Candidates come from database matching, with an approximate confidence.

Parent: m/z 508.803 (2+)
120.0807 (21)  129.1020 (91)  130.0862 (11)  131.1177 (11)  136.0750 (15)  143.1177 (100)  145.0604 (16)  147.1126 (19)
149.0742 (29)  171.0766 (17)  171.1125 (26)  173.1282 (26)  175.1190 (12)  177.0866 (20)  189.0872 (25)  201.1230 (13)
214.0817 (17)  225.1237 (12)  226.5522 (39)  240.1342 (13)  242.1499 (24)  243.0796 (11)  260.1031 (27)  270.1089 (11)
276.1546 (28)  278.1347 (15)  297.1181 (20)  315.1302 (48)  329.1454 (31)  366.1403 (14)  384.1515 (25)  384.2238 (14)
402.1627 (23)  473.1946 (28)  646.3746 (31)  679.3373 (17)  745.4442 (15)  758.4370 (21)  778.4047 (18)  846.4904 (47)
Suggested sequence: GITVEELKK (almost certain)
Calculated monoisotopic mass: 1015.5914 Da; Intensity explained: 34%; Cleavages seen: 4 of 8; Protein match: Pyruvate, phosphate dikinase (CBS1_01605, A0ABX5QQD2); Peptide ends: one end was not made by the enzyme; Residues the ladder does not order: G1-I2, E5-K8
What each peak is: a2 143.12, y1-H2O 129.10, y7 846.49, y5 646.37, b2 171.11, y1 147.11, y6 745.44, y1-NH3 130.09

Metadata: Sample species: Fervidobacterium changbaicum. Comparative shotgun proteomics of the thermophilic bacterium Fervidobacterium changbaicum CBS-1 grown anaerobically on chicken feather or glucose as sole carbon source. Cellular proteome and exoproteome were analysed to find enzymes involved in feather keratin degradation. Sample conditions: strain: CBS-1; genome: CP026721. Enzyme: trypsin. Measured on Orbitrap Exploris 480.